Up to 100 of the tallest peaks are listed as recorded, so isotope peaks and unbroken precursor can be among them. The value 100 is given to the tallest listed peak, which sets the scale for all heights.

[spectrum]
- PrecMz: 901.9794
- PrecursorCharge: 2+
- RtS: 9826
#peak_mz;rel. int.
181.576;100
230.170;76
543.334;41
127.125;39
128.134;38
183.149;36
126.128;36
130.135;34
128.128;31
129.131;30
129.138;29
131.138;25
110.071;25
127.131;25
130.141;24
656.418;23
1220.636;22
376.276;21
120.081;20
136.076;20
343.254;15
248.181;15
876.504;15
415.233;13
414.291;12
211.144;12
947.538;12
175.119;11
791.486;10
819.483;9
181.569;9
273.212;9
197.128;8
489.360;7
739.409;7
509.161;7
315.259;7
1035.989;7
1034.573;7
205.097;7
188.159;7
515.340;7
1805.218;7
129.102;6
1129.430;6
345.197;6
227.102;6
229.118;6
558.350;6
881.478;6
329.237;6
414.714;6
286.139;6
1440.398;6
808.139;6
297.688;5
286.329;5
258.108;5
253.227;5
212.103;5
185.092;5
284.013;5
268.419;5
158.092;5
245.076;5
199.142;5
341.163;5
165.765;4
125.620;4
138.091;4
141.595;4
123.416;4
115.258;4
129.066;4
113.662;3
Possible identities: {"(tmt)-LAELYGASEGPAPLW": "99%"}
Chemical formula: C82[13C]4H128N17[15N]O24
Monoisotopic mass: 1801.9453 Da
Taxon: Mus musculus
Stretches of unproven order: E9-G10, P11-A12, P13-L14
What each peak is:
205.10 → y1
415.23 → y3
343.25 → b1
414.29 → b2
543.33 → b3
656.42 → b4
819.48 → b5
876.50 → b6
947.54 → b7
1034.57 → b8
1220.64 → b10
315.26 → a1
515.34 → a3
791.49 → a5
136.08 → imm(Y)
230.17 → cleaved tag
126.13 → tag reporter
127.13 → tag reporter
127.13 → tag reporter
128.13 → tag reporter
128.13 → tag reporter
129.13 → tag reporter
129.14 → tag reporter
130.14 → tag reporter
130.14 → tag reporter
131.14 → tag reporter

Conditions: The sample analysed here came from Mus musculus. The sample: strain: C57BL/6J background; material: hippocampus; time: postnatal day 20; extract: total proteome (phospho-enrichment flow-through), high-pH reversed-phase fraction; tmt mix: 5 control and 5 Ndr1/2 double knockout hippocampi; fraction: high-pH fraction 4. Digest: trypsin. MS/MS on Orbitrap Eclipse, fragmentation by HCD.